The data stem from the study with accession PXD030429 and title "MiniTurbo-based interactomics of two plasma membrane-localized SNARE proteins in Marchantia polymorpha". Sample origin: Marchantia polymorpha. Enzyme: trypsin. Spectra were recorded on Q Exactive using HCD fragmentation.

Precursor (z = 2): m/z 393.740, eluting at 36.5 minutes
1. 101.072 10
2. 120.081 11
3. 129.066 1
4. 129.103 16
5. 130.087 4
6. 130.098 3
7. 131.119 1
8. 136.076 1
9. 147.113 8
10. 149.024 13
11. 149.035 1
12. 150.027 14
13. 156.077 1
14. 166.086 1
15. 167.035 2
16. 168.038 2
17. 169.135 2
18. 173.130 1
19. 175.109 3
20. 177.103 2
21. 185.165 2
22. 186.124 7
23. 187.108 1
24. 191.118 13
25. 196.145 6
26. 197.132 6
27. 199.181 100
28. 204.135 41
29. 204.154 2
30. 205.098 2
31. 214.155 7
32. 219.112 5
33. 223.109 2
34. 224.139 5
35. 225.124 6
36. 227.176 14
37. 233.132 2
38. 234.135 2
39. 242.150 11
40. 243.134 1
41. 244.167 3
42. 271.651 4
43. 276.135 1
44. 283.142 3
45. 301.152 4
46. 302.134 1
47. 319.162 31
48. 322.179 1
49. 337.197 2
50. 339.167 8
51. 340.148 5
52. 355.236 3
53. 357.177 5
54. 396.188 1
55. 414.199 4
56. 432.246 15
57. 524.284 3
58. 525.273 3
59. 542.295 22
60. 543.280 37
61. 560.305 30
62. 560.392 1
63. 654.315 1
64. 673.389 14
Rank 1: LIQIDGK (prob. 99%)
Modified residues: none
Matched intensity: 73%
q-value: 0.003
Source protein: 40S ribosomal protein S4 (AXG93_2167s1280, A0A176W437)
Location: 69-75
Species: Marchantia polymorpha
Precursor neutral mass: 785.465 Da
Residues whose order the peaks leave open: none
Fragment assignments: y1 at 147.113 | y2 at 204.135 | y3 at 319.162 | y4 at 432.246 | y5 at 560.305 | y6 at 673.389 | y6²⁺ at 337.197 | b2 at 227.176 | b3 at 355.236 | y1-H2O at 129.103 | y1-NH3 at 130.087 | y2-H2O at 186.124 | y2-NH3 at 187.108 | y3-H2O at 301.152 | y3-NH3 at 302.134 | y5-H2O at 542.295 | y5-NH3 at 543.280 | y5-H2O²⁺ at 271.651 | a2 at 199.181 | internal IQ-CO at 214.155 | internal IQ at 242.150 | internal QID at 357.177 | internal QIDG at 414.199 | imm(Q) at 101.072